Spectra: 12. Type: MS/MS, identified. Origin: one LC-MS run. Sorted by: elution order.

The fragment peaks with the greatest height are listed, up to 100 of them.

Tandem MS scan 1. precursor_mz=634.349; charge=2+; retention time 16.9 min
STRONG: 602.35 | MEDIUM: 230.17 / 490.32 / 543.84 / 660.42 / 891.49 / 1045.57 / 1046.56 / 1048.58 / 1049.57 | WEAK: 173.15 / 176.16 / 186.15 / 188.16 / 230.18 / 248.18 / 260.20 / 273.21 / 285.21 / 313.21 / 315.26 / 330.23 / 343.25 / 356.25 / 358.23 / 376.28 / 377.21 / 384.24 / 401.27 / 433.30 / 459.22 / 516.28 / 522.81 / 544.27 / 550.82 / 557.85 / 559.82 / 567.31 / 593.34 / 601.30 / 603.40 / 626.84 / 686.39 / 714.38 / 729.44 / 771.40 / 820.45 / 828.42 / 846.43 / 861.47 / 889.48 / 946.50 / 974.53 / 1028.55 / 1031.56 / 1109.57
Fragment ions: 376.28 [y1], 433.30 [y2], 490.32 [y3], 603.40 [y4], 660.42 [y5], 820.45 [y6], 891.49 [y7], 377.21 [b1], 384.24 [b2-CH4SO], 544.27 [b3-CH4SO], 601.30 [b4-CH4SO], 714.38 [b5-CH4SO], 771.40 [b6-CH4SO], 828.42 [b7-CH4SO], 602.35 [precursor-CH4SO++], 230.17 [whole tag]
Putative IDs:
  [TMT6plex]-M[Oxidation]AC[Carbamidomethyl]GLGGK[TMT6plex]: confident, 99%
Modifications: a TMT 6/10/11-plex tag on the N-terminus, oxidation on M1, carbamidomethylation on C3 and a TMT 6/10/11-plex tag on K8
Calculated monoisotopic mass: 1266.6830 Da
Bonds covered: 7 of 7

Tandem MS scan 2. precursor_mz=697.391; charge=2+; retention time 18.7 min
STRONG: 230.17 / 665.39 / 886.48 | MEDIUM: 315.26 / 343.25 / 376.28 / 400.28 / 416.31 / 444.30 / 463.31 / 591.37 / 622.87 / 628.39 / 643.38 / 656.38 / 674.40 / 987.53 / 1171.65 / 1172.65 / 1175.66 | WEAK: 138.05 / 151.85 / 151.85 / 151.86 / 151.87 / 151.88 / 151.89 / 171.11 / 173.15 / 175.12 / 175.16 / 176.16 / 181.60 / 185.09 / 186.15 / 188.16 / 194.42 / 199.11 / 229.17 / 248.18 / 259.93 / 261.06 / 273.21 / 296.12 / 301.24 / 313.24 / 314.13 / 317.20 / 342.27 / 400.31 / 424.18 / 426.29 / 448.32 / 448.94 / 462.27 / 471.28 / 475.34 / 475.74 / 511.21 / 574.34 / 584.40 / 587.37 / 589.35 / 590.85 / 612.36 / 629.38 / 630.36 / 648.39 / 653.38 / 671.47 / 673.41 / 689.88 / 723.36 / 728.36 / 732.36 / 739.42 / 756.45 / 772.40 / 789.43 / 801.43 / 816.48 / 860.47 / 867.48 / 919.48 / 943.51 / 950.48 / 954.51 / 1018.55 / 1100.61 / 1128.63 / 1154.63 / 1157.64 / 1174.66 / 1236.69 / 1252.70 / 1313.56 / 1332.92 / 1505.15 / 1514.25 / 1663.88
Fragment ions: 376.28 [y1], 463.31 [y2], 591.37 [y3], 950.48 [y6], 475.74 [y6++], 343.25 [b1], 444.30 [b2], 656.38 [b4], 574.34 [y3-NH3], 674.40 [y4-CH4SO], 789.43 [y5-CH4SO], 886.48 [y6-CH4SO], 987.53 [y7-CH4SO], 426.29 [b2-H2O], 739.42 [b5-CH4SO], 867.48 [b6-CH4SO], 954.51 [b7-CH4SO], 315.26 [a1], 416.31 [a2], 628.39 [a4], 665.39 [precursor-CH4SO++], 296.12 [internal TPD-H2O], 314.13 [internal TPD], 230.17 [whole tag]
Putative IDs:
  [TMT6plex]-LTPDM[Oxidation]QSK[TMT6plex]: confident, 99%
Modifications: a TMT 6/10/11-plex tag on the N-terminus, oxidation on M5 and a TMT 6/10/11-plex tag on K8
Calculated monoisotopic mass: 1392.7688 Da
Bonds covered: 6 of 7

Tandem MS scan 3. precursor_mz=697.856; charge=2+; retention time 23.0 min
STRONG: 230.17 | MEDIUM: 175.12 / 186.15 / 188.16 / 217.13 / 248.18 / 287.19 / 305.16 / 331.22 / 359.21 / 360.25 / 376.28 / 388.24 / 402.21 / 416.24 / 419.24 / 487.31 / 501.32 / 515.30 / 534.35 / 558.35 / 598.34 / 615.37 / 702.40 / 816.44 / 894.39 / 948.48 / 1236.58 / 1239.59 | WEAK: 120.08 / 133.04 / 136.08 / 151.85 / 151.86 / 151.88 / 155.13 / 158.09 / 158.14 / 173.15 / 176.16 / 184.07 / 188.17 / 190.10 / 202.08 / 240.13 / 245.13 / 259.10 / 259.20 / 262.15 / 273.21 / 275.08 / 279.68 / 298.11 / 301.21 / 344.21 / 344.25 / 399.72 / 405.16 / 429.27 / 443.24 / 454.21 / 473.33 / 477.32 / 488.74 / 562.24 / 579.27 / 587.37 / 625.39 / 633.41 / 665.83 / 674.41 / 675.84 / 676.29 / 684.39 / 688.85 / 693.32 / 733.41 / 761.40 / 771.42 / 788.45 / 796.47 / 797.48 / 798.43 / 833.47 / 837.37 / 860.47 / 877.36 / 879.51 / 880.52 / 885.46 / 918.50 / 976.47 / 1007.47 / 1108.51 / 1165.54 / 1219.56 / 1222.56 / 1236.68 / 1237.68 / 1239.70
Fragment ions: 175.12 [y1], 419.24 [y3], 579.27 [y4], 693.32 [y5], 837.37 [y7], 894.39 [y8], 1007.47 [y9], 1108.51 [y10], 287.19 [b1], 388.24 [b2], 501.32 [b3], 558.35 [b4], 615.37 [b5], 702.40 [b6], 816.44 [b7], 976.47 [b8], 158.09 [y1-NH3], 305.16 [y2-NH3], 402.21 [y3-NH3], 562.24 [y4-NH3], 676.29 [y5-NH3], 877.36 [y8-NH3], 684.39 [b6-H2O], 798.43 [b7-H2O], 259.20 [a1], 360.25 [a2], 473.33 [a3], 587.37 [a5], 674.41 [a6], 788.45 [a7], 948.48 [a8], 688.85 [precursor-H2O++], 184.07 [internal GGS-H2O], 202.08 [internal GGS], 259.10 [internal GSN], 405.16 [internal C[Carbamidomethyl]PF], 120.08 [F immonium], 133.04 [C(cam) immonium], 230.17 [whole tag]
Putative IDs:
  [TMT6plex]-GTLGGSNC[Carbamidomethyl]PFR: confident, 99%
Modifications: a TMT 6/10/11-plex tag on the N-terminus and carbamidomethylation on C8
Calculated monoisotopic mass: 1393.6975 Da
Bonds covered: 9 of 10
Species: Rattus norvegicus

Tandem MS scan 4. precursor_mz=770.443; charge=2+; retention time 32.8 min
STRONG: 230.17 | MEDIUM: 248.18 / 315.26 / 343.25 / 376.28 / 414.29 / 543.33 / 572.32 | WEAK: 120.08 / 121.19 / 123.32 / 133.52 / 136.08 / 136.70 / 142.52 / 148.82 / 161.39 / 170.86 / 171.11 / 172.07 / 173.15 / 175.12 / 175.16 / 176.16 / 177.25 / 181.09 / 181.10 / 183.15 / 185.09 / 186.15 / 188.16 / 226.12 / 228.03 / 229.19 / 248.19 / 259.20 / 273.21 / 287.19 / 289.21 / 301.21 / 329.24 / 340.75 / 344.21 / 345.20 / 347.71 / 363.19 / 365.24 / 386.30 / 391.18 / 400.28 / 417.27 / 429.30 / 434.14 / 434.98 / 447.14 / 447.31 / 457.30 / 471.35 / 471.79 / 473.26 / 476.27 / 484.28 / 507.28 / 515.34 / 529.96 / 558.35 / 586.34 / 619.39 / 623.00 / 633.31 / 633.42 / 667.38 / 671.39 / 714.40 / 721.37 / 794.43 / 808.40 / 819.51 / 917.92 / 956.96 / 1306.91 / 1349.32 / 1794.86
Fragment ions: 376.28 [y1], 633.42 [y4], 819.51 [y6], 287.19 [b1], 344.21 [b2], 721.37 [b5], 808.40 [b6], 471.35 [y2-H2O], 259.20 [a1], 417.27 [a3], 120.08 [F immonium], 230.17 [whole tag]
Putative IDs:
  [TMT6plex]-GGTFESVSGIK[TMT6plex]: probable, 90%
Modifications: a TMT 6/10/11-plex tag on the N-terminus and a TMT 6/10/11-plex tag on K11
Calculated monoisotopic mass: 1538.8710 Da
Bonds covered: 6 of 10
Species: Rattus norvegicus

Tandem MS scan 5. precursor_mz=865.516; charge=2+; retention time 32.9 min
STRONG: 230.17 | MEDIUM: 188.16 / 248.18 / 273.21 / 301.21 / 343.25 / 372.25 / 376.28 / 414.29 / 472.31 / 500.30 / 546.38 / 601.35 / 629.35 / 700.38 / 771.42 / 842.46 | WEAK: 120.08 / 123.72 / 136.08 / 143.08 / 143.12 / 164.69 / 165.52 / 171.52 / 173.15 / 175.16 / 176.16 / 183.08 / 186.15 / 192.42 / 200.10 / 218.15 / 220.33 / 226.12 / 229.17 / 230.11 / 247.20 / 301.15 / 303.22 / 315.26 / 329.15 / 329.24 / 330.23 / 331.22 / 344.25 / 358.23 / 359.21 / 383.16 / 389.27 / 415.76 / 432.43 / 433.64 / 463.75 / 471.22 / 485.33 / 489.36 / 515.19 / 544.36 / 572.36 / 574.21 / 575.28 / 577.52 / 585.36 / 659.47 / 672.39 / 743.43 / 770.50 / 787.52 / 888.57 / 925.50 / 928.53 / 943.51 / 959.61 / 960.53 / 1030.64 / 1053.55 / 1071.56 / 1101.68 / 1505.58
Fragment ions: 376.28 [y1], 489.36 [y2], 546.38 [y3], 659.47 [y4], 787.52 [y5], 888.57 [y6], 959.61 [y7], 1030.64 [y8], 1101.68 [y9], 301.21 [b1], 372.25 [b2], 500.30 [b3], 629.35 [b4], 700.38 [b5], 771.42 [b6], 842.46 [b7], 943.51 [b8], 1071.56 [b9], 770.50 [y5-NH3], 925.50 [b8-H2O], 1053.55 [b9-H2O], 273.21 [a1], 344.25 [a2], 472.31 [a3], 601.35 [a4], 672.39 [a5], 743.43 [a6], 143.08 [internal AA], 200.10 [internal AQ], 230.11 [internal TQ], 301.15 [internal ATQ], 329.15 [internal AQE], 230.17 [whole tag]
Putative IDs:
  [TMT6plex]-AAQEAAATQLGLK[TMT6plex]: confident, 99%
Modifications: a TMT 6/10/11-plex tag on the N-terminus and a TMT 6/10/11-plex tag on K13
Calculated monoisotopic mass: 1729.0140 Da
Bonds covered: 12 of 12
Species: Rattus norvegicus

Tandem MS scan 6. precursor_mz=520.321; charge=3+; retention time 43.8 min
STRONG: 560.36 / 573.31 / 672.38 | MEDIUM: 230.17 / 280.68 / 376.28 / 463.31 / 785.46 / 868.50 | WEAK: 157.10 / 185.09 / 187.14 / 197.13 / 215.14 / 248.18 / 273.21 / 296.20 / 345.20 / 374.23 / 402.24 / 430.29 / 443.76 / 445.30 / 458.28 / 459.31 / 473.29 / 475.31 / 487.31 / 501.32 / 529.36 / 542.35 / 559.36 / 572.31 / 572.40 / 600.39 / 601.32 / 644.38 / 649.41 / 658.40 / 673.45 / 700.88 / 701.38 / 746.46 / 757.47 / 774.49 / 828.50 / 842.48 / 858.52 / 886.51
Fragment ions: 376.28 [y1], 463.31 [y2], 560.36 [y3], 280.68 [y3++], 673.45 [y4], 774.49 [y5], 345.20 [b1], 458.28 [b2], 573.31 [b3], 672.38 [b4], 785.46 [b5], 886.51 [b6], 445.30 [y2-H2O], 542.35 [y3-H2O], 757.47 [y5-NH3], 868.50 [b6-H2O], 430.29 [a2], 644.38 [a4], 858.52 [a6], 157.10 [internal PS-CO], 185.09 [internal PS], 187.14 [internal IT-CO], 197.13 [internal IT-H2O], 215.14 [internal IT], 230.17 [whole tag]
Putative IDs:
  [TMT6plex]-DLDVITIPSK[TMT6plex]: confident, 99%
Modifications: a TMT 6/10/11-plex tag on the N-terminus and a TMT 6/10/11-plex tag on K10
Calculated monoisotopic mass: 1557.9384 Da
Bonds covered: 9 of 9

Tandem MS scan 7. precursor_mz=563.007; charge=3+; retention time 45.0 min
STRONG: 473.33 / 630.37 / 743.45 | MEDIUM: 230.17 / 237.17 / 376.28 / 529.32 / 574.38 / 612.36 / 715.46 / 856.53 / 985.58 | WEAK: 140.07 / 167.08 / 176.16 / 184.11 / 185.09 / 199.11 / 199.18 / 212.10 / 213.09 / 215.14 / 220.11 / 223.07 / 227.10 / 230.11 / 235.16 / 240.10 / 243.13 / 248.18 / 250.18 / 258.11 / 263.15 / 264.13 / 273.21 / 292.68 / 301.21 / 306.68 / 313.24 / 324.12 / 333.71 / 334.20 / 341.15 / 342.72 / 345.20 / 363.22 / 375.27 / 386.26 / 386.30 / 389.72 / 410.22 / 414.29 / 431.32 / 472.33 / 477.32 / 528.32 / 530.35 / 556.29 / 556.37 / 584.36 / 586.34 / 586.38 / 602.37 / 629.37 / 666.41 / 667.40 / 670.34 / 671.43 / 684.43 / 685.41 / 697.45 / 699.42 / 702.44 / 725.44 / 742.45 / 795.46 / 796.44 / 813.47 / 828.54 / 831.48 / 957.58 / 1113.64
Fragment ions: 376.28 [y1], 473.33 [y2], 237.17 [y2++], 574.38 [y3], 702.44 [y4], 831.48 [y5], 301.21 [b1], 414.29 [b2], 529.32 [b3], 630.37 [b4], 743.45 [b5], 856.53 [b6], 985.58 [b7], 1113.64 [b8], 556.37 [y3-H2O], 684.43 [y4-H2O], 685.41 [y4-NH3], 342.72 [y4-H2O++], 813.47 [y5-H2O], 612.36 [b4-H2O], 725.44 [b5-H2O], 273.21 [a1], 386.30 [a2], 602.37 [a4], 715.46 [a5], 828.54 [a6], 957.58 [a7], 199.11 [internal TP], 212.10 [internal QT-H2O], 215.14 [internal TL], 230.11 [internal QT], 240.10 [internal EQ-H2O], 243.13 [internal LE], 258.11 [internal EQ], 230.17 [whole tag]
Putative IDs:
  [TMT6plex]-ALDTLLEQTPK[TMT6plex]: confident, 99%
Modifications: a TMT 6/10/11-plex tag on the N-terminus and a TMT 6/10/11-plex tag on K11
Calculated monoisotopic mass: 1685.9969 Da
Bonds covered: 10 of 10
Species: Rattus norvegicus

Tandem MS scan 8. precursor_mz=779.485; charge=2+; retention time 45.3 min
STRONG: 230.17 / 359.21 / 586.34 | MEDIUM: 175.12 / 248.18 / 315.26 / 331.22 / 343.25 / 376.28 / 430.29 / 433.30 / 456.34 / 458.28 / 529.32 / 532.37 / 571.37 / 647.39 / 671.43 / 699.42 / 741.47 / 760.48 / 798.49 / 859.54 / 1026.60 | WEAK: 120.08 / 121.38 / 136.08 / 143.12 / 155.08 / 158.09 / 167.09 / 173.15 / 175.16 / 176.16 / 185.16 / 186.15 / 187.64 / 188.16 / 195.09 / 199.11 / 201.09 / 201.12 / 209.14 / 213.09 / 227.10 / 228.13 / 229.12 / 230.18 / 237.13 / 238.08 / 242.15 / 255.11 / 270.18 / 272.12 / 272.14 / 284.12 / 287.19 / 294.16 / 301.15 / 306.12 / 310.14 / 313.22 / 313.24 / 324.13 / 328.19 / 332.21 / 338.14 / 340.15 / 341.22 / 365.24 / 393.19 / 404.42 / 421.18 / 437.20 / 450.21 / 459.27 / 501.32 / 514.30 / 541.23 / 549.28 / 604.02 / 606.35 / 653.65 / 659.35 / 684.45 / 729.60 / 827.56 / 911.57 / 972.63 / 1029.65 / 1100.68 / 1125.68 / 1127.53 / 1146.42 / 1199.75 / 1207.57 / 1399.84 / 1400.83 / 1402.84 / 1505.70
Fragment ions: 376.28 [y1], 433.30 [y2], 532.37 [y3], 647.39 [y4], 760.48 [y5], 859.54 [y6], 972.63 [y7], 1029.65 [y8], 1100.68 [y9], 1199.75 [y10], 359.21 [b1], 458.28 [b2], 529.32 [b3], 586.34 [b4], 699.42 [b5], 798.49 [b6], 911.57 [b7], 1026.60 [b8], 1125.68 [b9], 331.22 [a1], 430.29 [a2], 501.32 [a3], 671.43 [a5], 201.12 [internal LD-CO], 228.13 [internal VAG], 229.12 [internal LD], 242.15 [internal AGI], 270.18 [internal GIV], 272.12 [internal DVG], 328.19 [internal VLD], 341.22 [internal VAGI], 230.17 [whole tag]
Putative IDs:
  [TMT6plex]-EVAGIVLDVGK[TMT6plex]: confident, 99%
Modifications: a TMT 6/10/11-plex tag on the N-terminus and a TMT 6/10/11-plex tag on K11
Calculated monoisotopic mass: 1556.9543 Da
Bonds covered: 10 of 10

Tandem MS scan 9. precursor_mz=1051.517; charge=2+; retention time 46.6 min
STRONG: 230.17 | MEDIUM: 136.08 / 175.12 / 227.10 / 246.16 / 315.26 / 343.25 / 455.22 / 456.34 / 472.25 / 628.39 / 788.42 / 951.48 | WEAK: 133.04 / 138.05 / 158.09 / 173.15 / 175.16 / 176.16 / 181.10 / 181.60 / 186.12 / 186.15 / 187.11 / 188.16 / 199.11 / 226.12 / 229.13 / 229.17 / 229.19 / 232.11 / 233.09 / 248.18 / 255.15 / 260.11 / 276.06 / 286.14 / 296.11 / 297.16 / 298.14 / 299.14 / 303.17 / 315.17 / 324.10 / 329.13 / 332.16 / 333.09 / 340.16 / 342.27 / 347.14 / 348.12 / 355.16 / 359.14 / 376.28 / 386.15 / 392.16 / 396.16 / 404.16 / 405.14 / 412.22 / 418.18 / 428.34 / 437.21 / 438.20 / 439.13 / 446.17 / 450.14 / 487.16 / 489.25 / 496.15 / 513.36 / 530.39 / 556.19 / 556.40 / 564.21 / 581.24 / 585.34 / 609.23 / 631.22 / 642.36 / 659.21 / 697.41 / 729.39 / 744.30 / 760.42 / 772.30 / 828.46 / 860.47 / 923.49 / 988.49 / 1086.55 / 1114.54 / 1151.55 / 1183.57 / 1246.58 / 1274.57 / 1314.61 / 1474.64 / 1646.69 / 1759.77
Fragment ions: 175.12 [y1], 246.16 [y2], 472.25 [y4], 585.34 [y5], 642.36 [y6], 729.39 [y7], 828.46 [y8], 988.49 [y9], 1151.55 [y10], 1314.61 [y11], 1474.64 [y12], 1646.69 [y14], 1759.77 [y15], 343.25 [b1], 456.34 [b2], 513.36 [b3], 628.39 [b4], 788.42 [b5], 951.48 [b6], 1114.54 [b7], 1274.57 [b8], 158.09 [y1-NH3], 229.13 [y2-NH3], 455.22 [y4-NH3], 315.26 [a1], 428.34 [a2], 760.42 [a5], 923.49 [a6], 1086.55 [a7], 1246.58 [a8], 187.11 [internal VS], 199.11 [internal PE-CO], 227.10 [internal PE], 232.11 [internal C[Carbamidomethyl]V-CO], 260.11 [internal C[Carbamidomethyl]V], 276.06 [internal DC[Carbamidomethyl]], 286.14 [internal LGD], 296.11 [internal C[Carbamidomethyl]Y-CO], 298.14 [internal PEA], 324.10 [internal C[Carbamidomethyl]Y], 329.13 [internal C[Carbamidomethyl]VS-H2O], 333.09 [internal GDC[Carbamidomethyl]], 347.14 [internal C[Carbamidomethyl]VS], 404.16 [internal C[Carbamidomethyl]VSG], 439.13 [internal DC[Carbamidomethyl]Y], 446.17 [internal LGDC[Carbamidomethyl]], 487.16 [internal C[Carbamidomethyl]YY], 496.15 [internal GDC[Carbamidomethyl]Y], 133.04 [C(cam) immonium], 136.08 [Y immonium], 230.17 [whole tag]
Putative IDs:
  [TMT6plex]-ILGDC[Carbamidomethyl]YYC[Carbamidomethyl]VSGLPEAR: confident, 99%
Modifications: a TMT 6/10/11-plex tag on the N-terminus, carbamidomethylation on C5 and carbamidomethylation on C8
Calculated monoisotopic mass: 2101.0175 Da
Bonds covered: 14 of 15

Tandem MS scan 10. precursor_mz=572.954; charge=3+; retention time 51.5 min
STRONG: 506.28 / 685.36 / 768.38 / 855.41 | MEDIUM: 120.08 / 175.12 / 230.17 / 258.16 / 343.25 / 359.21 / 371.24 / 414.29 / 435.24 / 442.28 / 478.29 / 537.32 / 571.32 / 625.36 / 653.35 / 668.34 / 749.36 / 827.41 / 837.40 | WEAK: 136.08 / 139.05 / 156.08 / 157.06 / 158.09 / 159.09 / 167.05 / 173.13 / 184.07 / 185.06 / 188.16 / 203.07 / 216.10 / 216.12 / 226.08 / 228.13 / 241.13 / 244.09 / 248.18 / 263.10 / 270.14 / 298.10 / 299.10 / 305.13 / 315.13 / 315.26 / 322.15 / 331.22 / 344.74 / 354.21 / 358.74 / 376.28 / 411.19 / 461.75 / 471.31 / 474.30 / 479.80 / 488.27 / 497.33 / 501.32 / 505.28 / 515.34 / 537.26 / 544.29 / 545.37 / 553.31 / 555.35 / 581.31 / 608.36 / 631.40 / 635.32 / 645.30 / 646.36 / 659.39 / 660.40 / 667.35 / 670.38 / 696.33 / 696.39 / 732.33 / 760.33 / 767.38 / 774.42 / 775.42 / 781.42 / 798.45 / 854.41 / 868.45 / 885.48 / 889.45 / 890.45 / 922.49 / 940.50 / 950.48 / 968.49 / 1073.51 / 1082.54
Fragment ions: 175.12 [y1], 322.15 [y2], 435.24 [y3], 635.32 [y5], 749.36 [y6], 359.21 [b1], 506.28 [b2], 653.35 [b3], 768.38 [b4], 855.41 [b5], 968.49 [b6], 1082.54 [b7], 158.09 [y1-NH3], 258.16 [y2-CH4SO], 305.13 [y2-NH3], 371.24 [y3-CH4SO], 442.28 [y4-CH4SO], 571.32 [y5-CH4SO], 685.36 [y6-CH4SO], 732.33 [y6-NH3], 798.45 [y7-CH4SO], 885.48 [y8-CH4SO], 488.27 [b2-H2O], 837.40 [b5-H2O], 950.48 [b6-H2O], 331.22 [a1], 478.29 [a2], 625.36 [a3], 827.41 [a5], 940.50 [a6], 185.06 [internal DS-H2O], 203.07 [internal DS], 216.10 [internal NE-CO], 226.08 [internal NE-H2O], 228.13 [internal LN], 244.09 [internal NE], 263.10 [internal FD], 315.13 [internal NEA], 120.08 [F immonium], 230.17 [whole tag]
Putative IDs:
  [TMT6plex]-EFFDSLNEAIM[Oxidation]R: confident, 99%
Modifications: a TMT 6/10/11-plex tag on the N-terminus and oxidation on M11
Calculated monoisotopic mass: 1715.8392 Da
Bonds covered: 10 of 11
Species: Rattus norvegicus

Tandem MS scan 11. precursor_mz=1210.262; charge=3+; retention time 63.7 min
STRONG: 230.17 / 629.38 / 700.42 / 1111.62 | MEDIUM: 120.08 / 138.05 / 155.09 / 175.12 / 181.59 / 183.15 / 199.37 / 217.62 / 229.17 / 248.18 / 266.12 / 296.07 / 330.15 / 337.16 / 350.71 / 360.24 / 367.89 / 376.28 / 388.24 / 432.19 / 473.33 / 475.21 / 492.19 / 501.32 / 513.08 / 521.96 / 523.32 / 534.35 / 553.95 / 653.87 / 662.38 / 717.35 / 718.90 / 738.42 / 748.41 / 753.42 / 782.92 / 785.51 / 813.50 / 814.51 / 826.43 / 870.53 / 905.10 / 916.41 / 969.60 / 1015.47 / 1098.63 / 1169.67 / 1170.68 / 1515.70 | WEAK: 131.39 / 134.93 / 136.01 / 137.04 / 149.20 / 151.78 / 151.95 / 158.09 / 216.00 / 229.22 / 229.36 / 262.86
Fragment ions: 175.12 [y1], 388.24 [b2], 501.32 [b3], 629.38 [b4], 700.42 [b5], 813.50 [b6], 870.53 [b7], 969.60 [b8], 1098.63 [b9], 1169.67 [b10], 653.87 [b11++], 753.42 [b13++], 158.09 [y1-NH3], 475.21 [y4-CH4SO], 916.41 [y9-CH4SO], 1015.47 [y10-CH4SO], 360.24 [a2], 473.33 [a3], 785.51 [a6], 337.16 [internal AHQ], 230.17 [whole tag], 814.51 [b6 M+1], 1170.68 [b10 M+1]
Putative IDs:
  [TMT6plex]-SALQAIGVEAHQAIM[Oxidation]IGDDIVGDVGGAQQC[Carbamidomethyl]GM[Oxidation]R: probable, 90%
Modifications: a TMT 6/10/11-plex tag on the N-terminus, oxidation on M15, carbamidomethylation on C30 and oxidation on M32
Calculated monoisotopic mass: 3627.7646 Da
Bonds covered: 12 of 32

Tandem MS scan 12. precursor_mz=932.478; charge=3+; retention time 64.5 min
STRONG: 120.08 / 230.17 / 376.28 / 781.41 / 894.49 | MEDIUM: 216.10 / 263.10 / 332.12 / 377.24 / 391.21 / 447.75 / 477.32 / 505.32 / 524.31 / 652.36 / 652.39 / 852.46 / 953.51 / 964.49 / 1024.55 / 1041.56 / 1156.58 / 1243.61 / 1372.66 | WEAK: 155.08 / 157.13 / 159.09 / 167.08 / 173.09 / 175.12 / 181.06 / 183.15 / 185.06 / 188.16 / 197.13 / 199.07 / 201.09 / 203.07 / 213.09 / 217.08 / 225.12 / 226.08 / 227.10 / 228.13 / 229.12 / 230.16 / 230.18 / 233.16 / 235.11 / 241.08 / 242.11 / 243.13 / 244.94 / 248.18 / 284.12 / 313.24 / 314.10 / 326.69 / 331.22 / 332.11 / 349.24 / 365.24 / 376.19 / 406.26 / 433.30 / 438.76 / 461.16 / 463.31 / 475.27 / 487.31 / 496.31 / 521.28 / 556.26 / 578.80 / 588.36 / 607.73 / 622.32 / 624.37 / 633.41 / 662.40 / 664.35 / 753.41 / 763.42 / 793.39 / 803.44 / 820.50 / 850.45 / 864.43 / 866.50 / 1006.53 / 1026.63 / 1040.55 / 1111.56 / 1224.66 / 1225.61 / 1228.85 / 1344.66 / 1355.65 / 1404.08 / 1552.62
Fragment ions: 376.28 [y1], 505.32 [y2], 652.39 [y3], 852.46 [y5], 953.51 [y6], 1024.55 [y7], 377.24 [b1], 524.31 [b2], 652.36 [b3], 781.41 [b4], 894.49 [b5], 1041.56 [b6], 1156.58 [b7], 1243.61 [b8], 1372.66 [b9], 487.31 [y2-H2O], 763.42 [y4-H2O], 1006.53 [y7-H2O], 1225.61 [b8-H2O], 349.24 [a1], 496.31 [a2], 624.37 [a3], 753.41 [a4], 866.50 [a5], 1344.66 [a9], 155.08 [internal AT-H2O], 173.09 [internal AT], 185.06 [internal DS-H2O], 199.07 [internal SE-H2O], 201.09 [internal AE], 203.07 [internal DS], 216.10 [internal SQ], 217.08 [internal SE], 225.12 [internal EL-H2O], 235.11 [internal FD-CO], 243.13 [internal EL], 263.10 [internal FD], 314.10 [internal DSE-H2O], 332.11 [internal DSE], 376.19 [internal LFD], 120.08 [F immonium], 230.17 [whole tag]
Putative IDs:
  [TMT6plex]-FFQELFDSELASQATAEFEK[TMT6plex]: confident, 99%
Modifications: a TMT 6/10/11-plex tag on the N-terminus and a TMT 6/10/11-plex tag on K20
Calculated monoisotopic mass: 2794.4107 Da
Bonds covered: 15 of 19

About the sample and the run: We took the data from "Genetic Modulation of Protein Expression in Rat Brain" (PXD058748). The material is from Rattus norvegicus. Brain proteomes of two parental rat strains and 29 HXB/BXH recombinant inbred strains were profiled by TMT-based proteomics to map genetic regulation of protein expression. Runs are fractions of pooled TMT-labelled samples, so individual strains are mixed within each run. The sample: material: whole brain. The proteins had been digested by trypsin. Run on Orbitrap Fusion, fragmented with HCD.